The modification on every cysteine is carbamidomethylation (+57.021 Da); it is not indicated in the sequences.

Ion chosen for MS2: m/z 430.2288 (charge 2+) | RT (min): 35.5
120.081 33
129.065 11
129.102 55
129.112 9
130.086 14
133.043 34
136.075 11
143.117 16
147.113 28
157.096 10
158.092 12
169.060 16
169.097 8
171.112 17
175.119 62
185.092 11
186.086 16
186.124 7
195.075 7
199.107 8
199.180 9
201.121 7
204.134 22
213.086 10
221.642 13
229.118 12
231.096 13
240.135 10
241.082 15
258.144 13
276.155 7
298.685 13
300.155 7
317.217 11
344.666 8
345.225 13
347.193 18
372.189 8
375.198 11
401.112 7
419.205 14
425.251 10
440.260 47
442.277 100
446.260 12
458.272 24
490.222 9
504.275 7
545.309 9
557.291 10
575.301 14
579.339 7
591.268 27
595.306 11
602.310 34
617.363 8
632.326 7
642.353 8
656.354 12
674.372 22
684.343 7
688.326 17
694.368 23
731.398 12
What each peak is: 147.113: y1; 276.155: y2; 347.193: y3; 446.260: y4; 575.301: y5; 674.372: y6; 186.086: b2; 129.102: y1-H2O; 130.086: y1-NH3; 258.144: y2-H2O; 557.291: y5-H2O; 656.354: y6-H2O; 169.060: b2-NH3; 158.092: a2
Best match: GQVEVAEK [99%]
Precursor mass error: -1.9 ppm
Species: Homo sapiens
Neutral mass: 858.443 Da
Residues the ladder does not order: G1-Q2

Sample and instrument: This sample is of Homo sapiens origin. Recorded for this sample: strain: HEK293T; material: cells; genotype: 3x-FLAG empty vector; treatment: anti-FLAG pull-down; extract: anti-FLAG immunoprecipitation. The protein sample was treated with trypsin for digestion. Fragmentation: HCD; instrument: Orbitrap Fusion.